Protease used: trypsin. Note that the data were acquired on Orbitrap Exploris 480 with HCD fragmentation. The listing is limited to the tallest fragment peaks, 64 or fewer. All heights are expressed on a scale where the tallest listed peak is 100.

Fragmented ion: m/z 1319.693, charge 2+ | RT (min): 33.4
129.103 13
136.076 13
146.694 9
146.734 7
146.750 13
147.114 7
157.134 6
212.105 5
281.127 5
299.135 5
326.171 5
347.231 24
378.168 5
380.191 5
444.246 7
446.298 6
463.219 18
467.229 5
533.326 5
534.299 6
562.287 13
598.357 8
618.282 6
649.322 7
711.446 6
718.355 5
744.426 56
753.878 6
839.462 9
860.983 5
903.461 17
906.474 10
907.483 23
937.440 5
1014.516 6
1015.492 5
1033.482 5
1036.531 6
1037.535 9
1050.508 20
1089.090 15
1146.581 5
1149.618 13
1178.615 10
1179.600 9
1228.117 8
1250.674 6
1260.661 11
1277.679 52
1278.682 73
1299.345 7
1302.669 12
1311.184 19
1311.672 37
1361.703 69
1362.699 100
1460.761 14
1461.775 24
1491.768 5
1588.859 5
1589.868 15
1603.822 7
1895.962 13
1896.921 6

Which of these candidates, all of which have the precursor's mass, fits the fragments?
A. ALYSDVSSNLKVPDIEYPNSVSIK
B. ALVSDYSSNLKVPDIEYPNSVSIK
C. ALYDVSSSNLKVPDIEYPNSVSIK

Option C.

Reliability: very strong, 99%
Peaks accounted for: 147.114 y1; 347.231 y3; 446.298 y4; 533.326 y5; 744.426 y7; 907.483 y8; 1036.531 y9; 1149.618 y10; 1361.703 y12; 1460.761 y13; 1588.859 y14; 463.219 b4; 562.287 b5; 649.322 b6; 937.440 b9; 1050.508 b10; 1178.615 b11; 1277.679 b12; 1146.581 b21 2+; 129.103 y1-H2O; 718.355 b7-H2O; 1033.482 b10-NH3; 1260.661 b12-NH3; 157.134 a2; 1311.184 prec-NH3 2+; 212.105 internal PN; 281.127 internal PNS-H2O; 299.135 internal PNS; 326.171 internal PDI; 378.168 internal YDV; 618.282 internal PDIEY; 136.076 Imm-Y; 1278.682 b12 isotope; 1362.699 y12 isotope; 1461.775 y13 isotope